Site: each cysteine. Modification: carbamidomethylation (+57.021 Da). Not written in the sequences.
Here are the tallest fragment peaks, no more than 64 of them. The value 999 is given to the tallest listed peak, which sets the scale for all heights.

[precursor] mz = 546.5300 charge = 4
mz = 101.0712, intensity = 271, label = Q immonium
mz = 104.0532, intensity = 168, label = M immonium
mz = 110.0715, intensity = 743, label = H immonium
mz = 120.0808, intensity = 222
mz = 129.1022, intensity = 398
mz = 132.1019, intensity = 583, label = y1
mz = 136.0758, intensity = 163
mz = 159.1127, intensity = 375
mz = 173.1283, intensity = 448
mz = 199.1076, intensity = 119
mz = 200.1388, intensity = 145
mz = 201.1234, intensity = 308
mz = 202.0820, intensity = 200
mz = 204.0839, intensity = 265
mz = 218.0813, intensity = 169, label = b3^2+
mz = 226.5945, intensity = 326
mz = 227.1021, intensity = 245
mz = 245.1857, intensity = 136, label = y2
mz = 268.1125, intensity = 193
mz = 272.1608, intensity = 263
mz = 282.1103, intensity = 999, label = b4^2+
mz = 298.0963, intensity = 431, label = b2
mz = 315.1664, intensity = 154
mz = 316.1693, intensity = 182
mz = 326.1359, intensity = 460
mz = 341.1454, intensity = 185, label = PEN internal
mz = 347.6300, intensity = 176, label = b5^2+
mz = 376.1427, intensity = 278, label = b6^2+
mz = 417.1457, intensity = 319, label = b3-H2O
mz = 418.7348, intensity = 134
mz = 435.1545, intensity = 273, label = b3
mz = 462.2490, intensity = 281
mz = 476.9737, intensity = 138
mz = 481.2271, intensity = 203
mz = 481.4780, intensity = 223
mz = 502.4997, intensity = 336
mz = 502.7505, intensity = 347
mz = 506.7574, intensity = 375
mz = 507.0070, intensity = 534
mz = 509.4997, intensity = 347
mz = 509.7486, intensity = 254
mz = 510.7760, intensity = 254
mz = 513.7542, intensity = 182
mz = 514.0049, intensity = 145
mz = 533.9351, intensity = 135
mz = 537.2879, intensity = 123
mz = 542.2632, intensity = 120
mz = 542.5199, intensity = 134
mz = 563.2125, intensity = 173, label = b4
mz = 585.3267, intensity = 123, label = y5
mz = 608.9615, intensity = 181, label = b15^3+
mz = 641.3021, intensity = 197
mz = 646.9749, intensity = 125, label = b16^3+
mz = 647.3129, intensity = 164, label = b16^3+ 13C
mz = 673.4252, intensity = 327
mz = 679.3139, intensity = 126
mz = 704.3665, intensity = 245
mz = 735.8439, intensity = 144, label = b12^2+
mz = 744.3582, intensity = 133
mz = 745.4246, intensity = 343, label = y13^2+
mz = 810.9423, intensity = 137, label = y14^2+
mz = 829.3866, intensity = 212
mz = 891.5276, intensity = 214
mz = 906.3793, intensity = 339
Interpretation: HCHQMGVVHRDLKPENLL
Est. probability: 99%
Also possible: none
Mods: only the fixed ones; Chemical formula: C93H151N31O26S2; Explained intensity: 37%; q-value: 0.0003; Measured neutral mass: 2182.091 Da; Stretches of unproven order: H1-C2, V7-L12, P14-E15

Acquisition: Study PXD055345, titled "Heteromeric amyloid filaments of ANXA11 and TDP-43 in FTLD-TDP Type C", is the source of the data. Taxonomy: Homo sapiens. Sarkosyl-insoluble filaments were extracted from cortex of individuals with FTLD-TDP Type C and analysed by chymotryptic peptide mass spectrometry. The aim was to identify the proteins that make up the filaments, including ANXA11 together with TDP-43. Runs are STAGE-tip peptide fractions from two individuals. Digestion enzyme: chymotrypsin. Mass spectrometer Q Exactive Plus, fragmentation HCD.